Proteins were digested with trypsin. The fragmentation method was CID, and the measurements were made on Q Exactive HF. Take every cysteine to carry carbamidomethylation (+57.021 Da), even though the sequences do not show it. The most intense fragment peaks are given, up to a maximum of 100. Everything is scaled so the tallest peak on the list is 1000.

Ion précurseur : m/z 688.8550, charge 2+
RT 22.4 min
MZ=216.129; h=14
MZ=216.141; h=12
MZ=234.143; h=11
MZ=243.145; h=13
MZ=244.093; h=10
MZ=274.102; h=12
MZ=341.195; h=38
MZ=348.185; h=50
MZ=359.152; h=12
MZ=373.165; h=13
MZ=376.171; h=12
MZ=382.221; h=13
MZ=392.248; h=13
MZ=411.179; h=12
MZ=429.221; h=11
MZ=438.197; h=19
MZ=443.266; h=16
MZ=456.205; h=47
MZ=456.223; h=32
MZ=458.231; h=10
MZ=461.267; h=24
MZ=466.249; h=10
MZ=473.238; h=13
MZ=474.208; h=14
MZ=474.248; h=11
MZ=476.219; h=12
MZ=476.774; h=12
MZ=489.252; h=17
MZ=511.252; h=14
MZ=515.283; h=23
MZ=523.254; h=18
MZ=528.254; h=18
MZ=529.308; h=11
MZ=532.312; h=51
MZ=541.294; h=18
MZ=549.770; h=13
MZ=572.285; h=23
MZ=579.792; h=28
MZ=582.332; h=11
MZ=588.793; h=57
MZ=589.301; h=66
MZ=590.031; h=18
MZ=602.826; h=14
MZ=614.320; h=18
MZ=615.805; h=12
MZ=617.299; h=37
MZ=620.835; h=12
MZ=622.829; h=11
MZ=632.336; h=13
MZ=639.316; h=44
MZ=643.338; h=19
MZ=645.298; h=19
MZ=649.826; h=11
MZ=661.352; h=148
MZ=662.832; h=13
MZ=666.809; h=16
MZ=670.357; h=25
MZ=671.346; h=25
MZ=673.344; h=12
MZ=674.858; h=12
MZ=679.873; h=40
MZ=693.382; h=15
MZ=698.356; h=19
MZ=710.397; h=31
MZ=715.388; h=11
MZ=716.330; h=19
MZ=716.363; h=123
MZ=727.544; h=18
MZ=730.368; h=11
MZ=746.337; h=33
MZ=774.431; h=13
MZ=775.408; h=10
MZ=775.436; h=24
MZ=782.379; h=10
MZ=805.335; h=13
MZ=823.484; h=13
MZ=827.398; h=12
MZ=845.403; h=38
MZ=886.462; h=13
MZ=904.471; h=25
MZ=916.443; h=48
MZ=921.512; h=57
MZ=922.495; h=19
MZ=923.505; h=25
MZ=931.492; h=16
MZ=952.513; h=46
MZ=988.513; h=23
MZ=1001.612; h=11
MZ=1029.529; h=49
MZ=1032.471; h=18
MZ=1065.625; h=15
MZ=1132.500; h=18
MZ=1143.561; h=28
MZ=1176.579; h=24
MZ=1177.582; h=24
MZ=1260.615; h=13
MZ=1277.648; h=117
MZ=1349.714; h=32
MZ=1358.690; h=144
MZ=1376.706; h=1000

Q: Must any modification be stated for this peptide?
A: Yes. To report: formylation on T7.

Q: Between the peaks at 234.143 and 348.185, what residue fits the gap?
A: The two peaks differ by 114.042; this matches asparagine (N), residue mass 114.043.

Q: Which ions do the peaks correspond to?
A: 234.143 y2 +SK, 348.185 y3 +N, 461.267 y4 +L, 532.312 y5 +A, 661.352 y6 +T[Formyl], 716.363 b6, 845.403 b7 +T[Formyl], 916.443 b8 +A, 1029.529 b9 +L, 1143.561 b10 +N, 572.285 b10²⁺, 615.805 b11²⁺ +S, 443.266 y4-H2O, 515.283 y5-NH3, 643.338 y6-H2O, 886.462 y8-NH3, 456.223 b4-H2O, 698.356 b6-H2O, 827.398 b7-H2O, 1376.706 precursor

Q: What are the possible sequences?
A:
1. RDTTLET[Formyl]ALNSK (fairly high, 90%)

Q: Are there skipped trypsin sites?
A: 1; cleavage was missed after R1.

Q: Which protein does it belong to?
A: SWI/SNF-related matrix-associated actin-dependent regulator of chromatin subfamily A member 2 (Smarca2, Q6DIC0), residues 407 to 418.

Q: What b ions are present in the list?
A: b6, b7, b8, b9, b10 and b11.

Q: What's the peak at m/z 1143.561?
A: At m/z 1143.561: b10, corresponding to the first 10 residues (RDTTLETALN), charge 1+.